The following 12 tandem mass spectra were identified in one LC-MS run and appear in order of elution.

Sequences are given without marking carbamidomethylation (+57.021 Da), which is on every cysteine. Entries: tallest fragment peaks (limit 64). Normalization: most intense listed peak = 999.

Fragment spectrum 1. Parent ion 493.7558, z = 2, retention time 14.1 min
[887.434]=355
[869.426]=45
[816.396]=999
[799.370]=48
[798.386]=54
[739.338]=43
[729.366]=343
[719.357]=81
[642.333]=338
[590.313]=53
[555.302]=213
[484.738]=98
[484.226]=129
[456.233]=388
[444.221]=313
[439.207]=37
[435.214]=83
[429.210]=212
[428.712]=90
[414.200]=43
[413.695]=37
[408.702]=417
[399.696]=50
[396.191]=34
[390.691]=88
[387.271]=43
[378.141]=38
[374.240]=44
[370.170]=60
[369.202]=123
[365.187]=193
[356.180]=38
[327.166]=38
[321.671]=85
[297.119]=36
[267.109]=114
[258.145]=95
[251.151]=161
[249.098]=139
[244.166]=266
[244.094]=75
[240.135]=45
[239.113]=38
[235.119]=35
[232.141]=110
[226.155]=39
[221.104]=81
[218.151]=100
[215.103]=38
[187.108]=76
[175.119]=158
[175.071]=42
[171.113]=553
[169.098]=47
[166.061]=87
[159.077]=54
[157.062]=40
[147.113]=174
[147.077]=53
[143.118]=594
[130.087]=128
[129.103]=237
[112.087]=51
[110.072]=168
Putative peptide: VASSSVSHGR (prob. 0.99)
Observed mass: 985.497 Da
Ions assigned: 175.12 y_1; 232.14 y_2; 369.20 y_3; 456.23 y_4; 555.30 y_5; 642.33 y_6; 321.67 y_6^2; 729.37 y_7; 365.19 y_7^2; 816.40 y_8; 408.70 y_8^2; 887.43 y_9; 444.22 y_9^2; 171.11 b_2; 258.15 b_3; 439.21 y_4-NH3; 356.18 y_7-H2O^2; 798.39 y_8-H2O; 799.37 y_8-NH3; 399.70 y_8-H2O^2; 869.43 y_9-H2O; 435.21 y_9-H2O^2; 240.14 b_3-H2O; 327.17 b_4-H2O; 414.20 b_5-H2O; 143.12 a_2; 147.08 int SS-CO; 157.06 int SS-H2O; 159.08 int AS; 169.10 int SV-H2O; 175.07 int SS; 187.11 int SV; 110.07 Imm-H; 112.09 Imm-R-NH3

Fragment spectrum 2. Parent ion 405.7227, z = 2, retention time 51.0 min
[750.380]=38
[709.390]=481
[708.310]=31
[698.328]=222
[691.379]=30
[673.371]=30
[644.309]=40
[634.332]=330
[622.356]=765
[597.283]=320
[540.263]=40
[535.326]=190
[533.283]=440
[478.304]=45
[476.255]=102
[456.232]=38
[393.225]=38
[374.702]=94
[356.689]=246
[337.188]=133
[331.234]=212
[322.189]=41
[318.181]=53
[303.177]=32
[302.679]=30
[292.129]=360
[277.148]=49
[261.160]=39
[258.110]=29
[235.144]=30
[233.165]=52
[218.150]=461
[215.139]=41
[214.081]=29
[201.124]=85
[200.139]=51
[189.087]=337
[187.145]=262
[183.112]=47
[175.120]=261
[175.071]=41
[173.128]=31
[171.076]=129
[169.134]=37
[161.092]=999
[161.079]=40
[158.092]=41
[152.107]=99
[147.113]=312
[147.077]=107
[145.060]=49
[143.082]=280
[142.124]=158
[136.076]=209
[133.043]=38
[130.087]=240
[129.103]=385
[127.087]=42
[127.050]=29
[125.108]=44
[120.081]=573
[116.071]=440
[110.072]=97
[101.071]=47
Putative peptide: TSSGFLAK (prob. 0.99)
Observed mass: 809.431 Da
Ions assigned: 147.11 y_1; 218.15 y_2; 331.23 y_3; 478.30 y_4; 535.33 y_5; 622.36 y_6; 709.39 y_7; 189.09 b_2; 129.10 y_1-H2O; 130.09 y_1-NH3; 200.14 y_2-H2O; 201.12 y_2-NH3; 302.68 y_6-H2O^2; 691.38 y_7-H2O; 171.08 b_2-H2O; 258.11 b_3-H2O; 161.09 a_2; 127.05 int SG-H2O; 145.06 int SG; 147.08 int SS-CO; 175.07 int SS; 233.17 int FL-CO; 261.16 int FL; 292.13 int SGF; 318.18 int GFL; 120.08 Imm-F

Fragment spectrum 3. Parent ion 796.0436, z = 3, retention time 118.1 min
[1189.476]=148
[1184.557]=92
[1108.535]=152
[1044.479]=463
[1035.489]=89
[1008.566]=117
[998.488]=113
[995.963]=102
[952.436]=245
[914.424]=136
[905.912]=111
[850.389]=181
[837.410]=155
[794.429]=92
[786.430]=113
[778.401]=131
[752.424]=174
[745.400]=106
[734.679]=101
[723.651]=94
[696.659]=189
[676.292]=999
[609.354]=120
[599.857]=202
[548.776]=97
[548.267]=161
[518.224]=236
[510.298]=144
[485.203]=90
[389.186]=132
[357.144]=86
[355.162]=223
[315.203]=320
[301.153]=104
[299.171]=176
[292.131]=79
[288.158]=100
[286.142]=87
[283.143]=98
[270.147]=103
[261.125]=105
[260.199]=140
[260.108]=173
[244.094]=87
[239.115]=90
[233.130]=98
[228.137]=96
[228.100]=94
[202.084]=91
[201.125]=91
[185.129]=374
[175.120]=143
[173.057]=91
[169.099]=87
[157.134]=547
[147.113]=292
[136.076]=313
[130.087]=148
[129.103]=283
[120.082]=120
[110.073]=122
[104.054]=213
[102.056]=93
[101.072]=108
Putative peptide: ALNPYQYQYHGVN[Deamidated]GSAGSYPAK (prob. 0.90)
Observed mass: 2385.109 Da
Ions assigned: 147.11 y_1; 315.20 y_3; 837.41 y_9; 952.44 y_10; 1108.54 y_12; 850.39 y_16^2; 914.42 y_17^2; 995.96 y_18^2; 1044.48 y_19^2; 696.66 y_19^3; 185.13 b_2; 299.17 b_3; 129.10 y_1-H2O; 130.09 y_1-NH3; 201.13 y_2-NH3; 548.27 y_5-NH3; 905.91 y_17-NH3^2; 1035.49 y_19-H2O^2; 157.13 a_2; 389.19 int PYQ; 101.07 Imm-Q; 110.07 Imm-H; 136.08 Imm-Y

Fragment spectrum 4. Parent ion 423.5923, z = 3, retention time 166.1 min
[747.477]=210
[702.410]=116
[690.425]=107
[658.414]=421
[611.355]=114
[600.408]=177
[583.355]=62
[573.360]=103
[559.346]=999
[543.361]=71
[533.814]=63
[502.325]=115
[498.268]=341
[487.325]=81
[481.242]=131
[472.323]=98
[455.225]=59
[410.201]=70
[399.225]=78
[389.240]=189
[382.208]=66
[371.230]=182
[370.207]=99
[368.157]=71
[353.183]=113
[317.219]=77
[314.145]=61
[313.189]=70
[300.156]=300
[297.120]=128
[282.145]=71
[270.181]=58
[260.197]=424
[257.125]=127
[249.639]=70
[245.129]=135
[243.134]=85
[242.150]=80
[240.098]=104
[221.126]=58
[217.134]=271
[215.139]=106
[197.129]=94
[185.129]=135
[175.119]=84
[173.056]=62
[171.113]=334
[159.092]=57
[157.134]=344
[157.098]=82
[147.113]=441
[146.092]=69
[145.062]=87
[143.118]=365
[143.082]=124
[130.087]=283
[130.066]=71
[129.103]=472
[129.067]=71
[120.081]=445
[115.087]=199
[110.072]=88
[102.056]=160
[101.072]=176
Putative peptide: ALQQGLVGLELK (prob. 0.99)
Observed mass: 1267.755 Da
Ions assigned: 147.11 y_1; 260.20 y_2; 389.24 y_3; 502.33 y_4; 559.35 y_5; 658.41 y_6; 185.13 b_2; 313.19 b_3; 498.27 b_5; 611.36 b_6; 129.10 y_1-H2O; 130.09 y_1-NH3; 371.23 y_3-H2O; 533.81 y_10-H2O^2; 481.24 b_5-NH3; 157.13 a_2; 583.36 a_6; 143.12 int GL-CO; 157.10 int VG; 171.11 int GL; 215.14 int LE-CO; 242.15 int LQ; 243.13 int LE; 257.13 int QQ; 270.18 int GLV; 282.15 int GLE-H2O; 300.16 int GLE; 314.15 int QQG; 370.21 int LQQ; 399.23 int VGLE; 101.07 Imm-Q; 102.06 Imm-E

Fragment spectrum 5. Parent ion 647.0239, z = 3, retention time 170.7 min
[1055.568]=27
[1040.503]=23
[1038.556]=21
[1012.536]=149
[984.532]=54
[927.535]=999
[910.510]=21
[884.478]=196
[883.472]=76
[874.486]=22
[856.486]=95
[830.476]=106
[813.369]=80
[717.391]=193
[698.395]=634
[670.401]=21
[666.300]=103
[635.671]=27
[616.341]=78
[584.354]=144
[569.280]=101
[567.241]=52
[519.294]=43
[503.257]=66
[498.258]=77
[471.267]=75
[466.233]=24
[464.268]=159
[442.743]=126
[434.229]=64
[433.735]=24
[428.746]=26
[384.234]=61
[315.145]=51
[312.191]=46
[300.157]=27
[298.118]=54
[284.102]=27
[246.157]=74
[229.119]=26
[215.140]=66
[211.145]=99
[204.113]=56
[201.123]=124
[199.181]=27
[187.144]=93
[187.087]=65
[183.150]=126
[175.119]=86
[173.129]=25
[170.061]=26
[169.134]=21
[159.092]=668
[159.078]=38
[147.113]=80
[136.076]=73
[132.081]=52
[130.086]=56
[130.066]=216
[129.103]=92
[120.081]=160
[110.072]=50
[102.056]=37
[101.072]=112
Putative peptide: RQVSLNWQPLTLQEAR (prob. 0.99)
Observed mass: 1938.050 Da
Ions assigned: 175.12 y_1; 246.16 y_2; 503.26 y_4; 616.34 y_5; 717.39 y_6; 830.48 y_7; 927.54 y_8; 464.27 y_8^2; 384.23 b_3; 471.27 b_4; 584.35 b_5; 698.40 b_6; 884.48 b_7; 442.74 b_7^2; 1012.54 b_8; 910.51 y_8-NH3; 1038.56 y_9-NH3; 519.29 y_9-H2O^2; 883.47 y_15-NH3^2; 433.74 b_7-H2O^2; 434.23 b_7-NH3^2; 498.26 b_8-NH3^2; 670.40 a_6; 856.49 a_7; 173.13 int SL-CO; 183.15 int PL-CO; 187.14 int LT-CO; 201.12 int SL; 211.15 int PL; 215.14 int LT; 312.19 int PLT; 315.15 int WQ; 101.07 Imm-Q; 102.06 Imm-E; 159.09 Imm-W

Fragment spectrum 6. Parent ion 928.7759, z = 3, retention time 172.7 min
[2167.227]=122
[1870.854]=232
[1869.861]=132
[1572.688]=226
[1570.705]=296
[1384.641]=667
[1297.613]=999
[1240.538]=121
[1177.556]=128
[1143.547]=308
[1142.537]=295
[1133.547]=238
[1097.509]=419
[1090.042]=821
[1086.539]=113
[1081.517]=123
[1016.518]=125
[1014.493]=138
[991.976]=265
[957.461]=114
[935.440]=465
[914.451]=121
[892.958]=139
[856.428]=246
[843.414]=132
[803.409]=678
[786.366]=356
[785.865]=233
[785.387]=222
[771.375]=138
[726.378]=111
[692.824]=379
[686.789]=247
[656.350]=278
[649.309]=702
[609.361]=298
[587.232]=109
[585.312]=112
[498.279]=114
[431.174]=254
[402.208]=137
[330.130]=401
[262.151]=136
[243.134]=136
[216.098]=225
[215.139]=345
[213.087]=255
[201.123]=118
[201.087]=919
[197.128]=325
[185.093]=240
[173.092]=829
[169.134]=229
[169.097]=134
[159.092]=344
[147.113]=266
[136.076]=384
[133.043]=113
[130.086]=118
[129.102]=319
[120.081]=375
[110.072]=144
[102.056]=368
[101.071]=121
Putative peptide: AEETSSPVIGELWSPDQTAEASHVSR isolated at M+1 (prob. 0.90)
Observed mass: 2783.306 Da (M+1 peak)
Ions assigned: 262.15 y_2; 498.28 y_4; 585.31 y_5; 656.35 y_6; 785.39 y_7; 856.43 y_8; 957.46 y_9; 1297.61 y_12; 649.31 y_12^2; 1384.64 y_13; 692.82 y_13^2; 1570.71 y_14; 785.87 y_14^2; 1869.86 y_17; 935.44 y_17^2; 991.98 y_18^2; 1090.04 y_20^2; 1133.55 y_21^2; 201.09 b_2; 330.13 b_3; 431.17 b_4; 914.45 b_9; 1081.52 y_20-NH3^2; 587.23 b_6-H2O; 173.09 a_2; 169.13 int PV-CO; 185.09 int SP; 197.13 int PV; 213.09 int PD; 215.14 int EL-CO; 243.13 int EL; 609.36 int PVIGEL; 101.07 Imm-Q; 102.06 Imm-E; 110.07 Imm-H; 159.09 Imm-W; 786.37 y_14^2+i; 1870.85 y_17+i

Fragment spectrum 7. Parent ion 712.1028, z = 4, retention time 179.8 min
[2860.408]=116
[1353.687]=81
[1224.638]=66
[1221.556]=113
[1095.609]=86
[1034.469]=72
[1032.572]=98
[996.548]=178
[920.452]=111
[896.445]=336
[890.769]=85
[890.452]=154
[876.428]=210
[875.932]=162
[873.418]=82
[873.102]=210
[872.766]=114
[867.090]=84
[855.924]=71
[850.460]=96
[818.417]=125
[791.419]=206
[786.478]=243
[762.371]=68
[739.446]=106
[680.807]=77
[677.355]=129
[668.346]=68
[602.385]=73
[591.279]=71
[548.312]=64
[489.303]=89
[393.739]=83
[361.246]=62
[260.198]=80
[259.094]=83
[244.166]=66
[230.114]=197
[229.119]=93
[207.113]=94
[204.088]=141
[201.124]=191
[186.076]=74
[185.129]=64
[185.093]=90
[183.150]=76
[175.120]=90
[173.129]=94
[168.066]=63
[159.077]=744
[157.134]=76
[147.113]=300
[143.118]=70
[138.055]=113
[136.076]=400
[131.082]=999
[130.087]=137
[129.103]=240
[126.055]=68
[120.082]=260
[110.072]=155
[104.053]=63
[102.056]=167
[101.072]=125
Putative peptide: SAAYERLENTEDIEEVEQHIQTIK (prob. 0.99)
Observed mass: 2844.382 Da
Ions assigned: 147.11 y_1; 260.20 y_2; 361.25 y_3; 489.30 y_4; 602.39 y_5; 739.45 y_6; 996.55 y_8; 1095.61 y_9; 548.31 y_9^2; 1353.69 y_11; 677.36 y_11^2; 855.92 y_14^2; 818.42 y_20^3; 872.77 y_21^3; 896.45 y_22^3; 159.08 b_2; 230.11 b_3; 920.45 b_8; 129.10 y_1-H2O; 130.09 y_1-NH3; 668.35 y_11-H2O^2; 131.08 a_2; 201.12 int DI-CO; 229.12 int DI; 259.09 int EE; 101.07 Imm-Q; 102.06 Imm-E; 110.07 Imm-H; 136.08 Imm-Y; 873.10 y_21^3+i

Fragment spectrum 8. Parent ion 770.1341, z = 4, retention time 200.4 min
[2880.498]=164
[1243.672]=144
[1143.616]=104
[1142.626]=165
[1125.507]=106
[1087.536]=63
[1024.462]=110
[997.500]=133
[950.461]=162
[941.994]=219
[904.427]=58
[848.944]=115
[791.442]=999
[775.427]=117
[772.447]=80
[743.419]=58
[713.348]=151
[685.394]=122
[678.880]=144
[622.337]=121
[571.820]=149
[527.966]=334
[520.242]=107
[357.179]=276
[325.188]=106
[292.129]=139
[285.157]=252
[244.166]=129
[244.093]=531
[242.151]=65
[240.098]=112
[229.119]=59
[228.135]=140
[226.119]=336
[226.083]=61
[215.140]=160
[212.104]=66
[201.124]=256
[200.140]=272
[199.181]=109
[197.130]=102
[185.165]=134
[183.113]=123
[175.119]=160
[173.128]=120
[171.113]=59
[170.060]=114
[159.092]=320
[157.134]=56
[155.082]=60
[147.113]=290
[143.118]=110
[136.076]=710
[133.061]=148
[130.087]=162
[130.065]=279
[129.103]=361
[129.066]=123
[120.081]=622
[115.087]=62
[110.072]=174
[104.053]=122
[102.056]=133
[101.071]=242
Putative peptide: DQLYQQQYQWDPQLTPARPQGLFEK (prob. 0.90)
Observed mass: 3076.507 Da
Ions assigned: 147.11 y_1; 1142.63 y_10; 571.82 y_10^2; 1243.67 y_11; 622.34 y_11^2; 678.88 y_12^2; 791.44 y_14^2; 527.97 y_14^3; 848.94 y_15^2; 941.99 y_16^2; 1087.54 y_18^2; 244.09 b_2; 357.18 b_3; 520.24 b_4; 904.43 b_7; 129.10 y_1-H2O; 130.09 y_1-NH3; 997.50 y_17-NH3^2; 226.08 b_2-H2O; 143.12 int GL-CO; 171.11 int GL; 197.13 int LT-H2O; 215.14 int LT; 226.12 int PQ; 242.15 int QL; 292.13 int YQ; 101.07 Imm-Q; 102.06 Imm-E; 120.08 Imm-F; 136.08 Imm-Y; 159.09 Imm-W

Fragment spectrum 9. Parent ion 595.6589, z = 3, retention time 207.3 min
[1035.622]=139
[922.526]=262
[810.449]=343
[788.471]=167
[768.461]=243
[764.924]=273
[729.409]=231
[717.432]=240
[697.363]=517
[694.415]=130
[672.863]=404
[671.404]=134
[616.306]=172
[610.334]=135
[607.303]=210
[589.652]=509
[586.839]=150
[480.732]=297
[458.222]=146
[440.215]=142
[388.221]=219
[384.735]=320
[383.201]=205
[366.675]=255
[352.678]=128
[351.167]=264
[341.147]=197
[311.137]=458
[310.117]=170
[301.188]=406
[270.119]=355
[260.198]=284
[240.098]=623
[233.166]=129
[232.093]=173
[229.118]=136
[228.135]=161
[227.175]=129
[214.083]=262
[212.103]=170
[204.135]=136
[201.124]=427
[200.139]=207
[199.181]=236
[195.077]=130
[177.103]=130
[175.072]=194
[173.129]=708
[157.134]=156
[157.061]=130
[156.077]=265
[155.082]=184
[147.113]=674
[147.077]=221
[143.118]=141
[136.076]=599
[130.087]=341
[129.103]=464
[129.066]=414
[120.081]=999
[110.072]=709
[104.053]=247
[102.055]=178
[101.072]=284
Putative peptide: QQALGDHLDLASYLLK (prob. 0.99)
Observed mass: 1783.955 Da
Ions assigned: 147.11 y_1; 260.20 y_2; 694.42 y_6; 922.53 y_8; 586.84 y_10^2; 672.86 y_12^2; 729.41 y_13^2; 764.92 y_14^2; 129.10 y_1-H2O; 130.09 y_1-NH3; 240.10 b_2-NH3; 311.14 b_3-NH3; 366.68 b_7-H2O^2; 480.73 b_9-H2O^2; 616.31 b_12-H2O^2; 101.07 a_1; 589.65 parent-H2O^3; 310.12 int GDH; 110.07 Imm-H; 136.08 Imm-Y

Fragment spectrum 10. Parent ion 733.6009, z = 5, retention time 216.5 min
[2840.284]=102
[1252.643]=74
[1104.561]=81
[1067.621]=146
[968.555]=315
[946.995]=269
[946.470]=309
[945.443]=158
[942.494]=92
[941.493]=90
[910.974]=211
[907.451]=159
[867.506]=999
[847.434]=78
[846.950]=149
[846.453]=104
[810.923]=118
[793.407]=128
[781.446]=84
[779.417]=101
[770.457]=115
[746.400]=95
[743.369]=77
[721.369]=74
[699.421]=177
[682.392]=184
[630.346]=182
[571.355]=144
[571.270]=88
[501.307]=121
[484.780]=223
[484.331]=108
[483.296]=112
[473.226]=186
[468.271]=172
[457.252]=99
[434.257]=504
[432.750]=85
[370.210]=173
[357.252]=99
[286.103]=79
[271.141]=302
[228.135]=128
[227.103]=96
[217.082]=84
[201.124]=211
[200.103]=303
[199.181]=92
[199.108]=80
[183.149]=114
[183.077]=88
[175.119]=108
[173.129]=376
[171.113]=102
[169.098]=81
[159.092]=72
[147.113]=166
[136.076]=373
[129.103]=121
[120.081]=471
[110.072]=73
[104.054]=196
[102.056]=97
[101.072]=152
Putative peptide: AQAVLQAVTAVQTANTPLSGTTVSESAVTPAQSPVLR (prob. 0.90)
Observed mass: 3662.968 Da
Ions assigned: 175.12 y_1; 484.33 y_4; 571.36 y_5; 699.42 y_6; 770.46 y_7; 867.51 y_8; 434.26 y_8^2; 968.56 y_9; 484.78 y_9^2; 1067.62 y_10; 200.10 b_2; 271.14 b_3; 370.21 b_4; 483.30 b_5; 682.39 b_7; 781.45 b_8; 183.08 b_2-NH3; 101.07 Imm-Q; 102.06 Imm-E

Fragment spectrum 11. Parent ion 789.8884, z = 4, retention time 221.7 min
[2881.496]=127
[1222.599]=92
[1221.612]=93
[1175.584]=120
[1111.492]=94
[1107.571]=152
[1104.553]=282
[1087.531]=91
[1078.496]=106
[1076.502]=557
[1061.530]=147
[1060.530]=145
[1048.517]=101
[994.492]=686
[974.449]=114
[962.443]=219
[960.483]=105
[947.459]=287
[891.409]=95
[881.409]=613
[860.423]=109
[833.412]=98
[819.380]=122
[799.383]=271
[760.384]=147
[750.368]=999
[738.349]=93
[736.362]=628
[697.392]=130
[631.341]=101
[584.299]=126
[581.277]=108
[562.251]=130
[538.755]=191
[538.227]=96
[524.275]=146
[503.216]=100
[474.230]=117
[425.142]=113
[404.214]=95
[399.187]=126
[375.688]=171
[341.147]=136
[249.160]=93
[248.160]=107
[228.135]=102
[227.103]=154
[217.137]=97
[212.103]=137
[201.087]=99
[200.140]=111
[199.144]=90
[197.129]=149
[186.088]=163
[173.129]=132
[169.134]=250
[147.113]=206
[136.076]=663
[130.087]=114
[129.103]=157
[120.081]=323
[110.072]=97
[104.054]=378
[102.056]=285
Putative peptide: VVLHDGDPNEPVSDYINANIIMPEFETK (prob. 0.99)
Observed mass: 3155.524 Da
Ions assigned: 147.11 y_1; 248.16 y_2; 524.28 y_4; 750.37 y_6; 375.69 y_6^2; 881.41 y_7; 994.49 y_8; 1107.57 y_9; 1221.61 y_10; 760.38 y_13^2; 199.14 b_2; 736.36 b_7; 833.41 b_8; 947.46 b_9; 474.23 b_9^2; 1076.50 b_10; 538.76 b_10^2; 819.38 b_15^2; 129.10 y_1-H2O; 130.09 y_1-NH3; 169.13 int PV-CO; 186.09 int NA; 197.13 int PV; 200.14 int IN-CO; 212.10 int PN; 227.10 int EP; 228.14 int IN; 341.15 int PNE; 399.19 int PVSD; 425.14 int HDGD; 503.22 int PEFE; 562.25 int PVSDY; 102.06 Imm-E; 104.05 Imm-M; 110.07 Imm-H; 120.08 Imm-F; 136.08 Imm-Y

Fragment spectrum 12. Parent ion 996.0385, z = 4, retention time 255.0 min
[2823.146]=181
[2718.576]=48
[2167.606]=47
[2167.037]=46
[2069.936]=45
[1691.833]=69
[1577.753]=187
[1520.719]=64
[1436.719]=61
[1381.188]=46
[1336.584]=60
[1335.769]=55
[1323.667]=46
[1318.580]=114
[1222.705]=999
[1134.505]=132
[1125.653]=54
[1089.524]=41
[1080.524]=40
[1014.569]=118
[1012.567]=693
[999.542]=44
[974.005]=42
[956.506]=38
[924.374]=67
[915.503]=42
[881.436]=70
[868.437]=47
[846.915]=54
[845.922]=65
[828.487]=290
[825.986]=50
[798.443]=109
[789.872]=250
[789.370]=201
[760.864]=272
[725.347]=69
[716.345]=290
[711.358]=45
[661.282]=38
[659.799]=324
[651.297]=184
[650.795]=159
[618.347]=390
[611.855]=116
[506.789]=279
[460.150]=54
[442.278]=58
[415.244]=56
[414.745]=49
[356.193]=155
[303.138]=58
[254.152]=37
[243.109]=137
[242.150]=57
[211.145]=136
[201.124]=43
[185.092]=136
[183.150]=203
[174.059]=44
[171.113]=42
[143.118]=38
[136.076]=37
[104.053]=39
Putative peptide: [Acetyl]-MNGDMPHVPITTLAGIASLTDLLNQLPLPSPLPATTTK (prob. 0.90)
Observed mass: 3980.125 Da
Ions assigned: 618.35 y_6; 828.49 y_8; 414.75 y_8^2; 915.50 y_9; 1012.57 y_10; 506.79 y_10^2; 1125.65 y_11; 1222.71 y_12; 611.86 y_12^2; 1335.77 y_13; 174.06 b_1; 460.15 b_4; 924.37 b_8; 1134.51 b_10; 1336.58 b_12; 725.35 b_13^2; 1520.72 b_14; 760.86 b_14^2; 1577.75 b_15; 789.37 b_15^2; 845.92 b_16^2; 881.44 b_17^2; 1089.52 b_21^2; 1323.67 b_25^2; 1318.58 b_12-H2O; 659.80 b_12-H2O^2; 716.35 b_13-H2O^2; 1080.52 b_21-H2O^2; 143.12 int GI-CO; 171.11 int GI; 183.15 int PI-CO; 185.09 int PS; 201.12 int SL; 211.15 int PI; 242.15 int QL; 243.11 int NQ; 356.19 int LNQ; 104.05 Imm-M; 789.87 b_15^2+i

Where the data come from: Organism: Homo sapiens. Recorded for this sample: material: cell line; strain: IGROV1CP. Proteolytic enzyme: trypsin. Frag. method: HCD.